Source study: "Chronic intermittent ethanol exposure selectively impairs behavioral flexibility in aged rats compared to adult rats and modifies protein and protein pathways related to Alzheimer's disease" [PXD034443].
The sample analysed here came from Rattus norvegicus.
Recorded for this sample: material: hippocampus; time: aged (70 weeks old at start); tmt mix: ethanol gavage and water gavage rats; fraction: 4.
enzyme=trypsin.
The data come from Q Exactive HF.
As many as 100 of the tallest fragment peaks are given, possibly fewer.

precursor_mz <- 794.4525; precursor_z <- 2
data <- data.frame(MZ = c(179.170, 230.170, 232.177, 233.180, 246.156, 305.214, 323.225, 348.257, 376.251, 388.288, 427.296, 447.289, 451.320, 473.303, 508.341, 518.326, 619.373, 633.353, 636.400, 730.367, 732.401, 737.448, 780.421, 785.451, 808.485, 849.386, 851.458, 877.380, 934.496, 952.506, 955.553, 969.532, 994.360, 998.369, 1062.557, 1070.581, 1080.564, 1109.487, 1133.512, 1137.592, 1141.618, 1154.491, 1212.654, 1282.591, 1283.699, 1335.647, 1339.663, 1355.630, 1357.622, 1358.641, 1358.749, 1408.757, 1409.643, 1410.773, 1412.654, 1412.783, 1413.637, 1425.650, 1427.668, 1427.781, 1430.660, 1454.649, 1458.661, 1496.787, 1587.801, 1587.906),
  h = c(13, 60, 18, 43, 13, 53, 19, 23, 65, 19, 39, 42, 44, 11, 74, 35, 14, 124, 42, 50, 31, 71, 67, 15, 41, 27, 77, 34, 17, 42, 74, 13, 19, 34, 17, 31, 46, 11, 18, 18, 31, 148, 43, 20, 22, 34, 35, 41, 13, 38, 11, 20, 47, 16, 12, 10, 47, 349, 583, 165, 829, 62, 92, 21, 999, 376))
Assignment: (+304.21)-AAADFATQGK(+304.21)
Posterior probability: 0.99
Error: -0.6 ppm; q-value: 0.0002; Organism: Rattus norvegicus; Order not fixed by the main ion series: none
Labelled peaks:
305.214 → intact tag
348.257 → a1
376.251 → b1
447.289 → b2
451.320 → y1
508.341 → y2
518.326 → b3
619.373 → y3-NH3
633.353 → b4
636.400 → y3
737.448 → y4
780.421 → b5
785.451 → p-H2O++
808.485 → y5
851.458 → b6
934.496 → b7-H2O
952.506 → b7
955.553 → y6
1062.557 → b8-H2O
1070.581 → y7
1080.564 → b8
1137.592 → b9
1141.618 → y8
1212.654 → y9
1587.906 → p